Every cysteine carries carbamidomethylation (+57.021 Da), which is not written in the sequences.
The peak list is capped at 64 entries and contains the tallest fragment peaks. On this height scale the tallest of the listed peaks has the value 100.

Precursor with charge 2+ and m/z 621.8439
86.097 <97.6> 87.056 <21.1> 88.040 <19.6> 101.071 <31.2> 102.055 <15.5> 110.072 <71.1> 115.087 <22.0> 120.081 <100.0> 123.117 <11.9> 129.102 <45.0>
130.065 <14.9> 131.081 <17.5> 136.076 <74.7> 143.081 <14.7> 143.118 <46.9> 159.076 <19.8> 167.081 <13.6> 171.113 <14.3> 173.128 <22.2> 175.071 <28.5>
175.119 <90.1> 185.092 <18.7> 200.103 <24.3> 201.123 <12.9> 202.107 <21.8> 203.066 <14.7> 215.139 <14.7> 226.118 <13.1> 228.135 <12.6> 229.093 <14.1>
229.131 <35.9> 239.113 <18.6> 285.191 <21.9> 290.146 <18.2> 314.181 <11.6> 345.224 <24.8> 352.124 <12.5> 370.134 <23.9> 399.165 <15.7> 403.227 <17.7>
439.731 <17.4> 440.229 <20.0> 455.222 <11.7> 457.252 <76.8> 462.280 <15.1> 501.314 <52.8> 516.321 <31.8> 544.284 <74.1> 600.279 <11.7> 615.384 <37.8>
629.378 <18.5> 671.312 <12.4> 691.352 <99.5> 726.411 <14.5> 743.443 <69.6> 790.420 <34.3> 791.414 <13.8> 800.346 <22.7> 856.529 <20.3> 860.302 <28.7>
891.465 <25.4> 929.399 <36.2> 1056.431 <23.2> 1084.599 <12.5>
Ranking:
1) ASGGNIQVLIN[Deamidated]R - 0.99
Mods: deamidation on N11
Molecular formula: C52H91N17O18
Precursor mass error: +0.4 ppm
Intensity explained: 28%
Backbone bonds with an ion: 8 of 11
From protein: Ferredoxin component (Esi_0059_0038, D8LQ48)
Precursor neutral mass: 1241.673 Da
Order not shown by the fragments: A1-S2, G3-N5
Interpreted peaks: 86.097 [L/I immonium], 87.056 [N immonium], 101.071 [Q immonium], 131.081 [a2+], 159.076 [b2+], 175.119 [y1+], 229.093 [internal-GGN], 290.146 [y2+], 370.134 [b5-NH3+], 403.227 [y3+], 516.321 [y4+], 615.384 [y5+], 726.411 [y6-NH3+], 743.443 [y6+], 856.529 [y7+], 1084.599 [y10+]

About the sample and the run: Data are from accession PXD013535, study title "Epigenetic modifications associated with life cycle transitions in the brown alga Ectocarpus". Material from Ectocarpus siliculosus was analysed. Experimental condition: strain: Ec32; material: histones from isolated nuclei; extract: acid-extracted histones, SDS-PAGE gel band, protease digest. Enzyme: trypsin. Fragmentation by HCD; spectra measured on Q Exactive HF-X.